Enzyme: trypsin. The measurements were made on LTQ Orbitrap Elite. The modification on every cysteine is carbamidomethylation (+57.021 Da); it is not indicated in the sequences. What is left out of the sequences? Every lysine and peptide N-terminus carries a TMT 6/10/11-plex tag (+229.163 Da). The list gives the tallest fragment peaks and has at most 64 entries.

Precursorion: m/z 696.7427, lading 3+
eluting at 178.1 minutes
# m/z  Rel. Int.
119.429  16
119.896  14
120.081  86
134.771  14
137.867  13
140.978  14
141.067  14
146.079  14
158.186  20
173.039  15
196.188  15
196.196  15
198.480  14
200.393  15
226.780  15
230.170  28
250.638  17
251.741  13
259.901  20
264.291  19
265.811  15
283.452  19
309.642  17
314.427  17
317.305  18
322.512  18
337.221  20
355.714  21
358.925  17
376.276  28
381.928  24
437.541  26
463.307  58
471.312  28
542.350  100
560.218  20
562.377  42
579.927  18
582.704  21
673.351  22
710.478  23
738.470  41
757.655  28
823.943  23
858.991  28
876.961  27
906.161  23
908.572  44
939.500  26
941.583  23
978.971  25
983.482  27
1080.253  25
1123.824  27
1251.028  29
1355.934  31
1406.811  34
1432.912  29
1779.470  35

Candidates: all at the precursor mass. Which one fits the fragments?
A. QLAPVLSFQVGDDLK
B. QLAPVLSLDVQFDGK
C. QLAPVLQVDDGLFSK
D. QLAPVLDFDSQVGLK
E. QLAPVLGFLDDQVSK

E, i.e. QLAPVLGFLDDQVSK.

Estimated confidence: very strong, 99%
Explained peaks:
- 542.35: b3
- 120.08: imm. F
- 463.31: y2
- 908.57: b7
- 562.38: y3
- 738.47: b5
- 471.31: b2
- 230.17: intact tag
- 376.28: y1
- 710.48: a5